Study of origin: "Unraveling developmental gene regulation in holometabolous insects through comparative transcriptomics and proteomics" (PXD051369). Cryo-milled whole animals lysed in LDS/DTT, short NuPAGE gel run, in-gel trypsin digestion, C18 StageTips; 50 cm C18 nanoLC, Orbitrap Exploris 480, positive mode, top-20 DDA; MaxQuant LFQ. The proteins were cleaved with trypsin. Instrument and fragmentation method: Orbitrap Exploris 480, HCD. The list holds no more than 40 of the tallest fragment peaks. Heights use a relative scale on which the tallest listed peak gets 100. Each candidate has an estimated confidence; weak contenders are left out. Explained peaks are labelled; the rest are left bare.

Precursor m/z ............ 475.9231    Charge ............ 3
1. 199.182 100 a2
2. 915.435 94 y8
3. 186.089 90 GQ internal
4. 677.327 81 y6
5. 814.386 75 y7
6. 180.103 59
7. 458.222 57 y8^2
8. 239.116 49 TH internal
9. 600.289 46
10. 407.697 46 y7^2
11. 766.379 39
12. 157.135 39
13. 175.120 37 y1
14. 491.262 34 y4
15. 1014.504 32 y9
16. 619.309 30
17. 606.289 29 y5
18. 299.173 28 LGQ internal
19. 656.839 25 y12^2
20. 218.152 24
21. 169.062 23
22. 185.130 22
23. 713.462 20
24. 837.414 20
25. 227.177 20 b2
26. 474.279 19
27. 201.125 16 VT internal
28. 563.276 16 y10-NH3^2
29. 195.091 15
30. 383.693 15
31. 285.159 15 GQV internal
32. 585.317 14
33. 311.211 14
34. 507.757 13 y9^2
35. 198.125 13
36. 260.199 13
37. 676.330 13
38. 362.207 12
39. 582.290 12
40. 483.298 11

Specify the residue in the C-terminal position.
Arginine (R).

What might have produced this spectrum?
ILGQVTHADNTTR
Estimated confidence: firm

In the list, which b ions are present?
b2.

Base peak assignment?
The peak at m/z 199.182 is a2: the first 2 residues (IL), charge 1+, minus CO.

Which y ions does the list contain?
y1, y4, y5, y6, y7, y8, y9 and y12.

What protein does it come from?
Uncharacterized protein (A0A8R2QZV4), residues 264 to 276.